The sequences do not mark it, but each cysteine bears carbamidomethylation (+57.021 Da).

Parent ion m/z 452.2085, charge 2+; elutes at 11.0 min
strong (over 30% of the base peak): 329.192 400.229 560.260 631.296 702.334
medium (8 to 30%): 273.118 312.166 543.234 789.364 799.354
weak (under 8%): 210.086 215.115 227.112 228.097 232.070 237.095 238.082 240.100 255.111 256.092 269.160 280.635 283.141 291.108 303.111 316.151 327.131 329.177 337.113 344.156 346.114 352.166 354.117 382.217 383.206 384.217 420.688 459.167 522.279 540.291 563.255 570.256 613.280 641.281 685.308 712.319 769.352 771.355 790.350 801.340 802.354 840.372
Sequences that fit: {"NSAACAPGR": 0.99}
PTMs: only the fixed ones
Formula: C34H58N14O13S
Precursor error: -0.4 ppm
Bonds covered: 6 of 8
Source protein: 17 kDa surface antigen (CCNA_01386, A0A0H3C987)
Location: 110-118
Protein's organism: Caulobacter vibrioides
Order not fixed by the main ion series: P7-R9
Identified fragments: {"y3": 329.192, "y4": 400.229, "y5": 560.260, "y5^2": 280.635, "y6": 631.296, "y6^2": 316.151, "y7": 702.334, "y8": 789.364, "b3": 273.118, "b4": 344.156, "y2-NH3": 215.115, "y3-NH3": 312.166, "y4-H2O": 382.217, "y4-NH3": 383.206, "y5-NH3": 543.234, "y7-NH3": 685.308, "y8-H2O": 771.355, "b3-H2O": 255.111, "b3-NH3": 256.092, "b4-NH3": 327.131, "internal-AAC": 303.111}

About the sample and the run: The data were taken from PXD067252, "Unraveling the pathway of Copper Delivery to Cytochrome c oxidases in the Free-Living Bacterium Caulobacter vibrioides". This one is from Caulobacter vibrioides NA1000. Experimental condition: strain: NA1000; material: whole cells. Cleavage enzyme: trypsin. Spectra from timsTOF Pro.